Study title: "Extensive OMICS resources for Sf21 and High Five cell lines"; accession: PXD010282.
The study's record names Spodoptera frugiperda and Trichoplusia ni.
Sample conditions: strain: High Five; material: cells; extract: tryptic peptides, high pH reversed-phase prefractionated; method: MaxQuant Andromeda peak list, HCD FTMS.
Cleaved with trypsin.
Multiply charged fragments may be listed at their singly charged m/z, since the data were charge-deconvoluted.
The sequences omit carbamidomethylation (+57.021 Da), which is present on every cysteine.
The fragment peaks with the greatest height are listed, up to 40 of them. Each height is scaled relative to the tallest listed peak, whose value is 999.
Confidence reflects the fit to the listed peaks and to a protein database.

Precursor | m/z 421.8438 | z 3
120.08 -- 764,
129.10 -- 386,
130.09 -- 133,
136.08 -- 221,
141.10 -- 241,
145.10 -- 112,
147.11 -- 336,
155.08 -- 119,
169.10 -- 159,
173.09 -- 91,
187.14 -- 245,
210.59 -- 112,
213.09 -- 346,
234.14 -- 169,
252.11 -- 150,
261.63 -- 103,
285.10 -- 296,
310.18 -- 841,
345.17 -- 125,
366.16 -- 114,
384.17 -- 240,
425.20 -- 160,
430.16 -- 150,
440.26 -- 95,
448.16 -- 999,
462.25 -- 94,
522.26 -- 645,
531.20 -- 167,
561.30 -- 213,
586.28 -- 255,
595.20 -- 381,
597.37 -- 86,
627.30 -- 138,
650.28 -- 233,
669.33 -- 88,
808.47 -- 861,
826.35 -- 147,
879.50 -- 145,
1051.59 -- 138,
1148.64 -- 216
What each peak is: y(1)+ at 147.11; y(2)+ at 310.18; y(3)+ at 425.20; y(4)+ at 522.26; y(4)++ at 261.63; y(5)+ at 669.33; b(2)+ at 285.10; b(3)+ at 448.16; b(4)+ at 595.20; y(1)-H2O+ at 129.10; y(1)-NH3+ at 130.09; b(3)-CH4SO+ at 384.17; b(3)-H2O+ at 430.16; b(4)-CH4SO+ at 531.20; internal-PD at 213.09; imm. F at 120.08; imm. Y at 136.08
Top hit: HM(ox)YM(ox)FPDYK 0.99
Calculated monoisotopic mass: 1262.5100 Da
Precursor error: -0.4 ppm
Explained intensity: 60%
Bonds covered: 7 of 8
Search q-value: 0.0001
Residues whose order the peaks leave open: H1-M2